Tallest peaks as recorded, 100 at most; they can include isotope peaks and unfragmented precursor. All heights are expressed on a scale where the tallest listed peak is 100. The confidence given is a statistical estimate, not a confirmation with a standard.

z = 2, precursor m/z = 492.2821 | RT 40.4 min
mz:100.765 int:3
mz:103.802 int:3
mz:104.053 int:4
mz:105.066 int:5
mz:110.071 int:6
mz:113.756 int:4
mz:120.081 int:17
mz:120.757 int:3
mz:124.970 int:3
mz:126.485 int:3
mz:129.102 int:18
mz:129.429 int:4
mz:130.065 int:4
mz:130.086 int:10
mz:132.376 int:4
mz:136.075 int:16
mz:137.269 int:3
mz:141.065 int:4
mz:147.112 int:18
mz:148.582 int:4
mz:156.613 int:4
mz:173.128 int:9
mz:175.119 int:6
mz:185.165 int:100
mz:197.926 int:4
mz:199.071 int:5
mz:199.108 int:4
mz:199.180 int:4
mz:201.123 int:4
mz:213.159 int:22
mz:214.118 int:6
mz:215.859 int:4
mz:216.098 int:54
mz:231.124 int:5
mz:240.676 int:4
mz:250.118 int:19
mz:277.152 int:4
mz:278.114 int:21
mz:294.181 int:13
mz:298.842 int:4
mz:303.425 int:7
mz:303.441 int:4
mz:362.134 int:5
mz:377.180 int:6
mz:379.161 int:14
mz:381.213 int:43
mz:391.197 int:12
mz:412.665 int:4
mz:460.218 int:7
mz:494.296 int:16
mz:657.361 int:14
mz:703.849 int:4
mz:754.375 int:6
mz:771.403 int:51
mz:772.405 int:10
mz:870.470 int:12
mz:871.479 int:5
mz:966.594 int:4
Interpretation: LVNYISFK - high
Mods: none
Molecular formula: C48H74N10O12
Matched intensity: 69%
Backbone bonds with an ion: 7 of 7
From protein: Alpha-1-antiproteinase (SERPINA1, P34955)
Residues: 206-213
Protein's organism: Bos taurus
Ion assignments: 120.081 immonium F, 129.102 y1-H2O, 130.086 y1-NH3, 136.075 immonium Y, 147.112 y1, 173.128 int. IS-CO, 185.165 a2, 201.123 int. IS, 213.159 b2, 214.118 int. VN, 250.118 int. NY-CO, 277.152 y2-NH3, 278.114 int. NY, 294.181 y2, 377.180 int. VNY, 381.213 y3, 391.197 int. NYI, 494.296 y4, 657.361 y5, 754.375 y6-NH3, 771.403 y6, 772.405 y6+i, 870.470 y7, 871.479 y7+i

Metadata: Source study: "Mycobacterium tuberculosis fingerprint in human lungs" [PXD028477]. Species listed for the study: Homo sapiens and Mycobacterium tuberculosis H37Rv. Protease for the digest: trypsin. The peptides were measured on Q Exactive HF-X.